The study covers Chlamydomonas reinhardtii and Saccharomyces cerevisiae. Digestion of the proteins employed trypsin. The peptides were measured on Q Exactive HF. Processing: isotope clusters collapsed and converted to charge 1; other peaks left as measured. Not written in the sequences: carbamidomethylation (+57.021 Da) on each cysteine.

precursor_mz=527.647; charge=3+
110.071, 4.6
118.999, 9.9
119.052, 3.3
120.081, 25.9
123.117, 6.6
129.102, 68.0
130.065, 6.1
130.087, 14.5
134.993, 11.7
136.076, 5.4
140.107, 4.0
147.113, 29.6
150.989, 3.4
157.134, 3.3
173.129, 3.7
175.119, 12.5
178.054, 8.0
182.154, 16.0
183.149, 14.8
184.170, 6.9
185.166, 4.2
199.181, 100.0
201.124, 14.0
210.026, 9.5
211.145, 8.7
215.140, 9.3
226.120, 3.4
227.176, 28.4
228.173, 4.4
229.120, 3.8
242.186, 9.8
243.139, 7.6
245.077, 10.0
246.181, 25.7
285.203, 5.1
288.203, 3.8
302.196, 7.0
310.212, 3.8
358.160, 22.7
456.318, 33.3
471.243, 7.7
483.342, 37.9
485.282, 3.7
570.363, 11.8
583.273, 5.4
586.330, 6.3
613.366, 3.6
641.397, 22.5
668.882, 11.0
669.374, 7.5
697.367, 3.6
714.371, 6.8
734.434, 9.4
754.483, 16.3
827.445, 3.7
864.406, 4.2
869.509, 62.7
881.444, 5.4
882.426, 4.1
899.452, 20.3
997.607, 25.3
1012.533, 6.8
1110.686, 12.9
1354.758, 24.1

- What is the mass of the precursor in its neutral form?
  1579.919 Da = 3 × (m/z − 1.00728).

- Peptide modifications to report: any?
  No, nothing to report.

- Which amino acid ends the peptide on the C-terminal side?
  It is lysine (K).

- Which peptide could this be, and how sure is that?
  LLEDLKDLANPIVK
ID confidence: 99%
Next best: none

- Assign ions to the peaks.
  199.181 [a_2], 129.102 [y_1-18], 869.509 [y_8], 456.318 [y_4], 147.113 [y_1], 227.176 [b_2], 246.181 [y_2], 997.607 [y_9], 1354.758 [y_12], 358.160 [internal-LED], 641.397 [y_6], 754.483 [y_7], 183.149 [internal-PI-28], 130.087 [y_1-17], 201.124 [internal-DL-28], 1110.686 [y_10], 570.363 [y_5], 668.882 [y_12-18^2+], 245.077 [internal-ED], 242.186 [internal-LK], 211.145 [internal-PI], 471.243 [b_4], 669.374 [y_12-17^2+], 229.120 [internal-DL], 310.212 [internal-PIV], 827.445 [b_7], 613.366 [y_11^2+]

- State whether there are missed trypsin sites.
  1 found, after K6.

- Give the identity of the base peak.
  Identity of m/z 199.181: a_2 - the first 2 residues (LL), charge 1+, minus CO.